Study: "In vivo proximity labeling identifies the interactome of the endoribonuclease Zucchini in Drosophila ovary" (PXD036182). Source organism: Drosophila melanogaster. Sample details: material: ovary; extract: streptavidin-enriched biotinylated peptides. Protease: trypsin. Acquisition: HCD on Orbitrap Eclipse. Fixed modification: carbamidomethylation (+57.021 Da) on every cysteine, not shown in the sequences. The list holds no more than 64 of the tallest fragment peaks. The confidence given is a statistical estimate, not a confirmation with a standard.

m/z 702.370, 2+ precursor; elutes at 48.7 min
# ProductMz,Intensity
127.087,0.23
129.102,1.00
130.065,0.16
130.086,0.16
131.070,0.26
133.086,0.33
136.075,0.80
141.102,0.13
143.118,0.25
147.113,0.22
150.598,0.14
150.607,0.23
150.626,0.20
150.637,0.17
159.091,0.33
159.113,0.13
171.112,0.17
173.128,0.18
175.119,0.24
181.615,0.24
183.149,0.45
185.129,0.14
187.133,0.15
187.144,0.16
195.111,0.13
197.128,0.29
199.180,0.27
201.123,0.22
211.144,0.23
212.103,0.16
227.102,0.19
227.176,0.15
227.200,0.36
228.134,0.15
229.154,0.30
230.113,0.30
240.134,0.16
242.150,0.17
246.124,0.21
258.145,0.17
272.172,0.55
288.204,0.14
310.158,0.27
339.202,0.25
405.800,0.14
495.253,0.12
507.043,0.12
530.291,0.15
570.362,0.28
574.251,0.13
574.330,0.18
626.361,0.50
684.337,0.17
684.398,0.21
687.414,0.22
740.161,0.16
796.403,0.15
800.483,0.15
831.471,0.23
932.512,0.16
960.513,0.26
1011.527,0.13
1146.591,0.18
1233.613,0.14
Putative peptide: VASWEFNPLNVK
ID confidence: 0.99
Mods: none; Monoisotopic mass: 1402.7245 Da; Explained intensity: 27%; Measured neutral mass: 1402.725 Da
Fragment assignments: 129.102 -> y1-H2O, 159.091 -> imm W, 229.154 -> y2-NH3, 570.362 -> y5, 960.513 -> y8, 143.118 -> a2, 831.471 -> y7, 147.113 -> y1, 684.398 -> y6, 1146.591 -> y9, 258.145 -> b3, 171.112 -> b2, 130.086 -> y1-NH3, 240.134 -> b3-H2O, 1233.613 -> y10